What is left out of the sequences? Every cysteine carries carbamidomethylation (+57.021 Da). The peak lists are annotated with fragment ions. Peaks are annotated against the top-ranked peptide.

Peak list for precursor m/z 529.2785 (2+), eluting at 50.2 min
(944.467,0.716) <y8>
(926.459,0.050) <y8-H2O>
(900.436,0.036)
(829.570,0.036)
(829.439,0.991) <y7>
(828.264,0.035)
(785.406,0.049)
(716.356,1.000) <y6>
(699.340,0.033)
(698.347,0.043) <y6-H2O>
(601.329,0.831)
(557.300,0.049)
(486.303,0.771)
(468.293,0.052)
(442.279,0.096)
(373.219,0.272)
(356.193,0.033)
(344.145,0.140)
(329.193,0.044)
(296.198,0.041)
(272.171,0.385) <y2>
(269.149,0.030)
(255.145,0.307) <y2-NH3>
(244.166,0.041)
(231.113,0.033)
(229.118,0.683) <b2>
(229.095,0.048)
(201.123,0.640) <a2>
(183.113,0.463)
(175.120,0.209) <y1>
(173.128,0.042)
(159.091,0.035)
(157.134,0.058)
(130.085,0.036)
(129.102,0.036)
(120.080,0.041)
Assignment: LDLSELDPR, 0.99
Modified residues: none
Chemical formula: C45H76N12O17
Precursor mass error: -2.5 ppm
Intensity explained: 60%
Cleavages seen: 5 of 8
Observed mass: 1056.542 Da

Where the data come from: The sample was digested using trypsin. MS2 spectra: HCD, acquired on Q Exactive Plus.